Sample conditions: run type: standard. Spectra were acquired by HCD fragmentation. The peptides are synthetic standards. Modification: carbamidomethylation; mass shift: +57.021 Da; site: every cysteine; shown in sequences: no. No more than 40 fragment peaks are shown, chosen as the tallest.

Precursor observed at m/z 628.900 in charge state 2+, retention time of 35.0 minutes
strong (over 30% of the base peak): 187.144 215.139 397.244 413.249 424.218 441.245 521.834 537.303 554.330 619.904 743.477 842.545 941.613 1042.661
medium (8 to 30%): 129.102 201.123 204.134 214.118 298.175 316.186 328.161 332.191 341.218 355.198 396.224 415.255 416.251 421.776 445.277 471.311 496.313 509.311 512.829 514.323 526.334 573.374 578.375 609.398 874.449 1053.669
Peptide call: TLTVVLGKIQGK
P(correct): 99%
Modifications: none
Monoisotopic mass: 1255.7864 Da
Intensity explained: 59%
Backbone bonds with an ion: 9 of 11
Precursor neutral mass: 1255.785 Da
Residues whose order the peaks leave open: L6-G7, G11-K12
Fragment ions:
  204.134 y2
  332.191 y3
  445.277 y4
  573.374 y5
  743.477 y7
  842.545 y8
  421.776 y8^2
  941.613 y9
  471.311 y9^2
  1042.661 y10
  521.834 y10^2
  578.375 y11^2
  215.139 b2
  316.186 b3
  415.255 b4
  514.323 b5
  1053.669 b10
  129.102 y1-18
  512.829 y10-18^2
  298.175 b3-18
  397.244 b4-18
  496.313 b5-18
  609.398 b6-18
  187.144 a2
  201.123 int(TV)